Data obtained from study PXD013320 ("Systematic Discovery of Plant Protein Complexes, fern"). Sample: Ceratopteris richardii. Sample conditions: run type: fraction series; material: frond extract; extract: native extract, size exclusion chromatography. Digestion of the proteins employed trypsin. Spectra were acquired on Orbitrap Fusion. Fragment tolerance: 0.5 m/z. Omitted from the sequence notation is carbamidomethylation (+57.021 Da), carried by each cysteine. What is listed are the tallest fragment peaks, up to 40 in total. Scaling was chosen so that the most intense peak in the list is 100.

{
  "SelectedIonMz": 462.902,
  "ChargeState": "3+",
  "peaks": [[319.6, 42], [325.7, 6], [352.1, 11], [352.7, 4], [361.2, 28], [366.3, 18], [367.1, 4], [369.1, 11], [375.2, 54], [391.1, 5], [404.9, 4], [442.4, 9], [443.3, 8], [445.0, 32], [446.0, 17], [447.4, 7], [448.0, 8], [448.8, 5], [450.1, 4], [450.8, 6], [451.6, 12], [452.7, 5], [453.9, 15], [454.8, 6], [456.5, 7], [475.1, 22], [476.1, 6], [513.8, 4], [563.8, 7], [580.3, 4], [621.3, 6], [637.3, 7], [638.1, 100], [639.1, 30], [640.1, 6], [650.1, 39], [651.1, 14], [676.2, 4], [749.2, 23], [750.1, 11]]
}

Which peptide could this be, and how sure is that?
VHNLDAVYNWR, 0.99

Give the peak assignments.
319.6  y4++
325.7  b6++
361.2  y2
366.3  b7-H2O++
369.1  y5++
375.2  b7++
475.1  y3
476.1  y3 isotope
513.8  b9++
638.1  y4
639.1  y4 isotope
650.1  b6
651.1  b6 isotope
749.2  b7
750.1  b7 isotope

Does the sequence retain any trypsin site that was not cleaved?
No missed cleavages.